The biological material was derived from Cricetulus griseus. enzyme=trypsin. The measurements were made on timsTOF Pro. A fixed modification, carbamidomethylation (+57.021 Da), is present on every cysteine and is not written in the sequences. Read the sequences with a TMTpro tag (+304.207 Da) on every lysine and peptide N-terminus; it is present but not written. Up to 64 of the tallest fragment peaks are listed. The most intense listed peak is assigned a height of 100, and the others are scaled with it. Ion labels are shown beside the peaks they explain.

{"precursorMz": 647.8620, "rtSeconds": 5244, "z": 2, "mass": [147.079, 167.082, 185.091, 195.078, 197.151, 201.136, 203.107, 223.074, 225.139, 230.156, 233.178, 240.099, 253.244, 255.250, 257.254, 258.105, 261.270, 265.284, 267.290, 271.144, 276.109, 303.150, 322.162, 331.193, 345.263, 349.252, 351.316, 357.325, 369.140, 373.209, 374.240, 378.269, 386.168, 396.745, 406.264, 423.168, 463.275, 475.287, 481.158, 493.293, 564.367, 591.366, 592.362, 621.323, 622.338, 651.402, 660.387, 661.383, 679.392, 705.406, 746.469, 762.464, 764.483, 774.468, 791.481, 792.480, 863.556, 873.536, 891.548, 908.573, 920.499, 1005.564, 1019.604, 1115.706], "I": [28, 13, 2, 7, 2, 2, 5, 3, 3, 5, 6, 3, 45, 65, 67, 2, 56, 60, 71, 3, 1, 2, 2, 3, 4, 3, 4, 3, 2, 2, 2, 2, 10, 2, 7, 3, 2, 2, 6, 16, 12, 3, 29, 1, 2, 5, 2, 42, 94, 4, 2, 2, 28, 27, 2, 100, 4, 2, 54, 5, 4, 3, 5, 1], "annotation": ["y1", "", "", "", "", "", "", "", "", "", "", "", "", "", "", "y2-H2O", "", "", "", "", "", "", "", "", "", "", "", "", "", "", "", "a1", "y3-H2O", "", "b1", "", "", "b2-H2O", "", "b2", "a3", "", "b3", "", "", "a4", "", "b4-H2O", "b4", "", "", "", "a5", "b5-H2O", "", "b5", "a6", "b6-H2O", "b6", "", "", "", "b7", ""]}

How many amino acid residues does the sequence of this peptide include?
9 residues in total.

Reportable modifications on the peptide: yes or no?
No.

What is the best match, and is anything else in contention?
TSVSLVQEQ - near certain

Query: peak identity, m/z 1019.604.
m/z 1019.604 is assigned as b7, that is, the first 7 residues (TSVSLVQ), charge 1+.

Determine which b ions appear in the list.
b1, b2, b3, b4, b5, b6 and b7.